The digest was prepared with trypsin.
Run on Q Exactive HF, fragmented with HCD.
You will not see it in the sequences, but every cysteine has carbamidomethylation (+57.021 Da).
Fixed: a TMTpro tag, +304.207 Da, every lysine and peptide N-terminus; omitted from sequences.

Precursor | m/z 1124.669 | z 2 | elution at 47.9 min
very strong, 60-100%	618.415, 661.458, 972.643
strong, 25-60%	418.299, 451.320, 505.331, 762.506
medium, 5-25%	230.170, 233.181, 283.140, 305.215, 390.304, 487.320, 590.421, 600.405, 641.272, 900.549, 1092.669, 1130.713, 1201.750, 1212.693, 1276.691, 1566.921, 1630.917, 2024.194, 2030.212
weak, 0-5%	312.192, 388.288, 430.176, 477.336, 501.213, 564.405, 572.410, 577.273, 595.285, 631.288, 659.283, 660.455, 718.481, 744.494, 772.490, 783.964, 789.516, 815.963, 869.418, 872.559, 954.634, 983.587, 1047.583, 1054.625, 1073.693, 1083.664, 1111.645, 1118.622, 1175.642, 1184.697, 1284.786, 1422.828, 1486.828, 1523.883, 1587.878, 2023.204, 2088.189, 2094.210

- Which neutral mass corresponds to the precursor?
  It comes to 2247.323 Da, via (m/z − 1.00728) × 2.

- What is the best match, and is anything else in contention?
  ISLPGQM[+15.9949]AGTPITPLK (confidence 0.99)

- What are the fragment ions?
  internal-PGQ = 283.140 | whole tag = 305.215 | internal-TPI = 312.192 | a1 = 390.304 | b1 = 418.299 | internal-PGQM[+15.9949] = 430.176 | y1 = 451.320 | a2 = 477.336 | b2-H2O = 487.320 | internal-PGQM[+15.9949]A = 501.213 | b2 = 505.331 | y2 = 564.405 | a3 = 590.421 | b3-H2O = 600.405 | b3 = 618.415 | y3 = 661.458 | y4-H2O = 744.494 | y4 = 762.506 | b5 = 772.490 | y13-CH4SO^2 = 783.964 | y13^2 = 815.963 | a6 = 872.559 | b6 = 900.549 | y6-H2O = 954.634 | y6 = 972.643 | b7-CH4SO = 983.587 | b7 = 1047.583 | b8-CH4SO = 1054.625 | y7 = 1073.693 | p-CH4SO^2 = 1092.669 | b9-CH4SO = 1111.645 | b8 = 1118.622 | y8 = 1130.713 | b9 = 1175.642 | y9 = 1201.750 | b10-CH4SO = 1212.693 | b10 = 1276.691 | y10-CH4SO = 1284.786 | b12-CH4SO = 1422.828 | b12 = 1486.828 | b13-CH4SO = 1523.883 | y13-CH4SO = 1566.921 | b13 = 1587.878 | y13 = 1630.917

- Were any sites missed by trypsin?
  Missed sites: 0.

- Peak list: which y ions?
  y1, y2, y3, y4, y6, y7, y8, y9 and y13.

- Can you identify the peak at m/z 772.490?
  Identity of m/z 772.490: b5 - the first 5 residues (ISLPG), charge 1+.

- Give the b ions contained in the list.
  b1, b2, b3, b5, b6, b7, b8, b9, b10, b12 and b13.